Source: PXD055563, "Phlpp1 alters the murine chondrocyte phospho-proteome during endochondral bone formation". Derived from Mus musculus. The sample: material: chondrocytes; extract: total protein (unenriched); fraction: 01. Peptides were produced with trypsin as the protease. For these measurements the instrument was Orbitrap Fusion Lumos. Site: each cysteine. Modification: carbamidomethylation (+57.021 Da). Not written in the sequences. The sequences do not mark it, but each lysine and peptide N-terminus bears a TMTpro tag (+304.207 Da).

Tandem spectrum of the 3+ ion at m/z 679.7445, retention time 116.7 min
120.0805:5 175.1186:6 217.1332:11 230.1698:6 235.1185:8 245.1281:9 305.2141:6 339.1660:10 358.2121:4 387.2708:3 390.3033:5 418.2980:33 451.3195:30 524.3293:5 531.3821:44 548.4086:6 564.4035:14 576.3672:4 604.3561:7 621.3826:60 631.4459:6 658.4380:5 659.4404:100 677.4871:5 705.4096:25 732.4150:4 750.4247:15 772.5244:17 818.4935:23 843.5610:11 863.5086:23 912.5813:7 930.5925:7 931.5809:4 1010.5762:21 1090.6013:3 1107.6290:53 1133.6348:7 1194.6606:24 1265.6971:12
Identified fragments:
120.0805 immonium F
175.1186 y1
217.1332 internal-PF-CO
235.1185 internal-PH
245.1281 internal-PF
305.2141 intact tag
358.2121 internal-PFL
387.2708 y3
390.3033 a1
418.2980 b1
524.3293 y4
531.3821 b2
604.3561 y5-NH3
621.3826 y5
631.4459 a3
659.4404 b3
732.4150 y6-H2O
750.4247 y6
772.5244 b4
843.5610 b5
863.5086 y7
912.5813 b6-H2O
930.5925 b6
1010.5762 y8
1090.6013 y9-NH3
1107.6290 y9
1194.6606 y10
1265.6971 y11
Best match: LLQIASPFLEPHLVR (confident)
Modified residues: only the fixed ones
Chemical formula: C90[13C]7H158N22[15N]2O23
Precursor error: +0.5 ppm
Bond coverage: 13 of 14
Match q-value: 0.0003
Source protein: Nuclear pore complex protein Nup155 (Nup155, Q99P88)
Protein positions: 1052-1066
Measured neutral mass: 2036.212 Da
Stretches of unproven order: L13-V14